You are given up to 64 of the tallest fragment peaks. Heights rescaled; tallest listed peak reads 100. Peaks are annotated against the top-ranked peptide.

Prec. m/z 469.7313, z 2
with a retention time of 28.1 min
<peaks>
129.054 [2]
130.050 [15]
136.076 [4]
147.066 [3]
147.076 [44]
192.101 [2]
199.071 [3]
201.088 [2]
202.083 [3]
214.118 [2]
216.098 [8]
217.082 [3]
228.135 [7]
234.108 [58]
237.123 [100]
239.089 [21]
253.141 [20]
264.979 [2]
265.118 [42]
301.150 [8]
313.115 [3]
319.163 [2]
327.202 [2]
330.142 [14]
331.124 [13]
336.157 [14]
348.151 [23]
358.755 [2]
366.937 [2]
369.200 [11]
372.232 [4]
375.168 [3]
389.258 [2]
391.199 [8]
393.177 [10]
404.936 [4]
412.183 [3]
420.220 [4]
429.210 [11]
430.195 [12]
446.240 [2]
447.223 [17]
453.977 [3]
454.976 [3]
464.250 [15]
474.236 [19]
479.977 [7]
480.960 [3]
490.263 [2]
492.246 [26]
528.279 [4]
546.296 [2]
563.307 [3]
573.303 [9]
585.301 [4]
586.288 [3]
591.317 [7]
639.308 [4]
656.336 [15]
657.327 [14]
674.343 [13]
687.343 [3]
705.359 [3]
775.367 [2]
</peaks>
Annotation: [(147.076, "y1 +Q"), (234.108, "y2 +S"), (348.151, "y3 +N"), (447.223, "y4 +V"), (546.296, "y5 +V"), (674.343, "y7 +AG"), (265.118, "b2 +TY"), (336.157, "b3 +A"), (393.177, "b4 +G"), (492.246, "b5 +V"), (591.317, "b6 +V"), (705.359, "b7 +N"), (130.050, "y1-NH3"), (216.098, "y2-H2O"), (217.082, "y2-NH3"), (330.142, "y3-H2O"), (331.124, "y3-NH3"), (429.210, "y4-H2O"), (430.195, "y4-NH3"), (528.279, "y5-H2O"), (585.301, "y6-H2O"), (586.288, "y6-NH3"), (656.336, "y7-H2O"), (657.327, "y7-NH3"), (375.168, "b4-H2O"), (474.236, "b5-H2O"), (573.303, "b6-H2O"), (687.343, "b7-H2O"), (775.367, "b8-NH3"), (237.123, "a2"), (464.250, "a5"), (202.083, "int. NS"), (214.118, "int. VN"), (228.135, "int. AGV"), (301.150, "int. VNS"), (327.202, "int. AGVV"), (391.199, "int. YAGV"), (136.076, "Imm-Y")]
Candidate peptides:
- TYAGVVNSQ 0.99
Molecular formula: C40H63N11O15
Theoretical neutral mass: 937.4505 Da
Precursor mass error: -2.6 ppm
Protein: Beta-catenin-interacting protein 1 (CTNNBIP1, Q9NSA3)
Location: 43-51

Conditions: Species of origin: Homo sapiens. The technique used to fragment the peptides was HCD.